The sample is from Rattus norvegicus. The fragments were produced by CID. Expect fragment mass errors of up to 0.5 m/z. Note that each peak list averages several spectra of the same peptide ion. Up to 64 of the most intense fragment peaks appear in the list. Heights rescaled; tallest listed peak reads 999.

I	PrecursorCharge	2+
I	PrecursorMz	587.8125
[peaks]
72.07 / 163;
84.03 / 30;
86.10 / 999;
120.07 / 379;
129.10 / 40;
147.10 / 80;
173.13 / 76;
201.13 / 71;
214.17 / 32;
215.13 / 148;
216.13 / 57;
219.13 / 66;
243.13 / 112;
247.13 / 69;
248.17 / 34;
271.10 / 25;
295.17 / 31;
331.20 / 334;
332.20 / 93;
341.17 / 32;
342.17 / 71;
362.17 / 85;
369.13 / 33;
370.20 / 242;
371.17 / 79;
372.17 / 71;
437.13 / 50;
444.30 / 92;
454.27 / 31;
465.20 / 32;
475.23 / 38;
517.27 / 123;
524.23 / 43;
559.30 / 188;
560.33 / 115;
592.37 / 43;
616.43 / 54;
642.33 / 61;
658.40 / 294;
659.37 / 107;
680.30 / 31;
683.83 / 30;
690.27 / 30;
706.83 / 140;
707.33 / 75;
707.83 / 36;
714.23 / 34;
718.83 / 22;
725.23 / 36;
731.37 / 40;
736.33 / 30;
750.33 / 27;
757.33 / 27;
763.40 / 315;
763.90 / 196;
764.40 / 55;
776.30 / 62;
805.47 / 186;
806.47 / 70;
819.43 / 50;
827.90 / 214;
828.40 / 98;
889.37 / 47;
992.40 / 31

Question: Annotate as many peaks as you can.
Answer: Imm-L/I (86.10), Imm-F (120.07), y3 (331.20), y6 (658.40), b3 (370.20), y5 (559.30), y7 (805.47), Imm-V (72.07), b4 (517.27), y6 iso1 (659.37), y4 (444.30), y1 (147.10), b3 iso1 (371.17), a3 (342.17), y7 iso1 (806.47), b5 (616.43), y1-H2O (129.10), b6 (731.37)

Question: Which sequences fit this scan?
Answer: C[+39.9949]LLFVDIPSK
Probability correct: 99%

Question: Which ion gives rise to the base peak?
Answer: m/z: 86.10 | Ion: Imm-L/I | Description: the immonium ion of leucine or isoleucine

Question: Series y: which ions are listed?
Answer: y1, y3, y4, y5, y6 and y7.